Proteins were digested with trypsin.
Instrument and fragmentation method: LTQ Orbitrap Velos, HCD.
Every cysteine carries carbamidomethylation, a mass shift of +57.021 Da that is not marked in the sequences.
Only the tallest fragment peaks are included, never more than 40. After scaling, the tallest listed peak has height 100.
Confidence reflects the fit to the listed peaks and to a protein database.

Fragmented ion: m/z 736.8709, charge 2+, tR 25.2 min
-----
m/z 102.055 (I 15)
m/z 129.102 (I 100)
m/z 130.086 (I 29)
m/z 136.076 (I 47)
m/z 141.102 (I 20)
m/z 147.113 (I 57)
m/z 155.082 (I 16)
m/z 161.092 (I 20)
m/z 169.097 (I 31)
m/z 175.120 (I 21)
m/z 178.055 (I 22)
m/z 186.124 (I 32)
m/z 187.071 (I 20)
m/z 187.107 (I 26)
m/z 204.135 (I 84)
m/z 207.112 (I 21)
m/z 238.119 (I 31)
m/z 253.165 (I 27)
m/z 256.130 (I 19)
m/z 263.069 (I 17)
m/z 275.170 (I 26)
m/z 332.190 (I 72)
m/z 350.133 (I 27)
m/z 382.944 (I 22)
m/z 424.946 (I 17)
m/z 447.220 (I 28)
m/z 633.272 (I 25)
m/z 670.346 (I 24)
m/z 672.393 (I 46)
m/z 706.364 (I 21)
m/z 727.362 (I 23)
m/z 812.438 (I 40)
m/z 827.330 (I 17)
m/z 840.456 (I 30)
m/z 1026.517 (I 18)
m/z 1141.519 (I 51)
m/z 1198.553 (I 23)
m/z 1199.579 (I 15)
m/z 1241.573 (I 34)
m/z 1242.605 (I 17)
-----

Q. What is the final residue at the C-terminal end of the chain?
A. It is lysine (K).

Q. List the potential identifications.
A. LREAAEGLGEDGAGK, 99%

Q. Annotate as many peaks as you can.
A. 102.055: imm. E; 129.102: y1-H2O; 130.086: y1-NH3; 147.113: y1; 186.124: y2-H2O; 187.071: internal-EG; 187.107: y2-NH3; 204.135: y2; 253.165: b2-NH3; 275.170: y3; 332.190: y4; 447.220: y5; 633.272: y7; 670.346: b6; 727.362: b7; 840.456: b8; 1026.517: b10; 1141.519: b11; 1198.553: b12

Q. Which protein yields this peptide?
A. Capping protein inhibiting regulator of actin like (Cracdl, E9Q3M9), residues 11 to 25.

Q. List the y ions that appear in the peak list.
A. y1, y2, y3, y4, y5 and y7.